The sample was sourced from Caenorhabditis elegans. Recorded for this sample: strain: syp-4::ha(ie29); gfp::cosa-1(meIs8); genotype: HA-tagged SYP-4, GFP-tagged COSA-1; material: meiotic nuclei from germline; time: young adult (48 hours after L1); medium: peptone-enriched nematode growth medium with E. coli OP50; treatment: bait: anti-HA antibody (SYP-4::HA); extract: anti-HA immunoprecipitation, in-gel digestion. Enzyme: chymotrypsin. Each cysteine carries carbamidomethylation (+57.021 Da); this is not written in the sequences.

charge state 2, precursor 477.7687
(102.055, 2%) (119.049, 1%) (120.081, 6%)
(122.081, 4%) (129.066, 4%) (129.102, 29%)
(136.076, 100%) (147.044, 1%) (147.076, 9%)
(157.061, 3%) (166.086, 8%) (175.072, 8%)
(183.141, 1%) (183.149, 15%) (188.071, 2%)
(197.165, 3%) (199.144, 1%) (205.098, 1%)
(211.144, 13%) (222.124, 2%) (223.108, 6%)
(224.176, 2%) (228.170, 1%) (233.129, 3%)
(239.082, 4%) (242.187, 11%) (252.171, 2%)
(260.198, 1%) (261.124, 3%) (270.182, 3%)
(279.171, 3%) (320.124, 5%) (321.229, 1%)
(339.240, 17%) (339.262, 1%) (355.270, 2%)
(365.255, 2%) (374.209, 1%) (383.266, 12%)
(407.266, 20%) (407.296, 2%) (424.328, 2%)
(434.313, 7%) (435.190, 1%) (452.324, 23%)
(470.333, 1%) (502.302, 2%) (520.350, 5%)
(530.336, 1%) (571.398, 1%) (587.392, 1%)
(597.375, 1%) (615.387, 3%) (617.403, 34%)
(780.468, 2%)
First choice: SSYPIKLF [firm]
Elemental formula: C47H71N9O12 | Calculated monoisotopic mass: 953.5222 Da | Backbone bonds with an ion: 6 of 7 | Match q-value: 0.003 | Neutral mass: 953.523 Da | Residues whose order the peaks leave open: none
Peak labels:
166.086: y1
279.171: y2
407.266: y3
520.350: y4
617.403: y5
780.468: y6
175.072: b2
435.190: b4
157.061: b2-H2O
320.124: b3-H2O
147.076: a2
183.149: internal PI-CO
211.144: internal PI
233.129: internal YP-CO
242.187: internal IK
261.124: internal YP
339.240: internal PIK
355.270: internal IKL
374.209: internal YPI
452.324: internal PIKL
502.302: internal YPIK
120.081: imm. F
136.076: imm. Y